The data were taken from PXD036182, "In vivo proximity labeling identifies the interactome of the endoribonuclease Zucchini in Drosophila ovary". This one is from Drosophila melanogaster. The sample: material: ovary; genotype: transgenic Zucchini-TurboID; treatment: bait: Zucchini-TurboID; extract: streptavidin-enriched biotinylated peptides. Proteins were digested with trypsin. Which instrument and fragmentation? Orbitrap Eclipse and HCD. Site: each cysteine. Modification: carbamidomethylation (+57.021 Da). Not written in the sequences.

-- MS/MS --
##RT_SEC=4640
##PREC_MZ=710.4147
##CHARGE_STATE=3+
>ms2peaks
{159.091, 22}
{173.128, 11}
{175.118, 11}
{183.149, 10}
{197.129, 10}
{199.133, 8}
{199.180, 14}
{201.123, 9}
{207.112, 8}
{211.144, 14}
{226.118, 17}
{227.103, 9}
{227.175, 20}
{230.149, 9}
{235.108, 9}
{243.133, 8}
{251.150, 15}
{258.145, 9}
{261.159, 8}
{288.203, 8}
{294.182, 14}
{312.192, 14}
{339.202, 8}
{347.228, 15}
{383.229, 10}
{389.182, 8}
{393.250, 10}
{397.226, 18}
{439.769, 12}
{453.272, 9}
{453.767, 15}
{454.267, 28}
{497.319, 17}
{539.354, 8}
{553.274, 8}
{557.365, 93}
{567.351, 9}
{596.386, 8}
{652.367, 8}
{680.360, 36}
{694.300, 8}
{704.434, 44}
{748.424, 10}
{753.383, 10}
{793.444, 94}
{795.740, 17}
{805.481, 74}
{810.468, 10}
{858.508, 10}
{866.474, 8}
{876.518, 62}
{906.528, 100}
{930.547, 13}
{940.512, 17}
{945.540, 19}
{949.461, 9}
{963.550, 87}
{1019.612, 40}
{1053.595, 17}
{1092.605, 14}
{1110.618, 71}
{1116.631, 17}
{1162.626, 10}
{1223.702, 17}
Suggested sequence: LPKDPQ[Deamidated]ILLFSATFPLTVK
Match confidence: 95%
Other possibilities: -
Chemical formula: C103H165N21O27
Cleavages seen: 12 of 18
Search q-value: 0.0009
Species: Drosophila melanogaster
Precursor neutral mass: 2128.222 Da
Peak identities: 347.228 is y3, 557.365 is y5, 704.434 is y6, 805.481 is y7, 876.518 is y8, 963.550 is y9, 1110.618 is y10, 1223.702 is y11, 211.144 is b2, 454.267 is b4, 680.360 is b6, 793.444 is b7, 397.226 is b7^2, 906.528 is b8, 453.767 is b8^2, 1019.612 is b9, 539.354 is y5-H2O, 858.508 is y8-H2O, 945.540 is y9-H2O, 1092.605 is y10-H2O, 183.149 is a2, 652.367 is a6, 173.128 is TV-CO internal, 199.180 is IL-CO internal, 201.123 is TV internal, 207.112 is FS-CO internal, 227.103 is PQ[Deamidated] internal, 227.175 is IL internal, 235.108 is FS internal, 243.133 is Q[Deamidated]I internal, 261.159 is LF internal, 294.182 is PLT-H2O internal, 312.192 is PLT internal, 453.272 is PQ[Deamidated]IL internal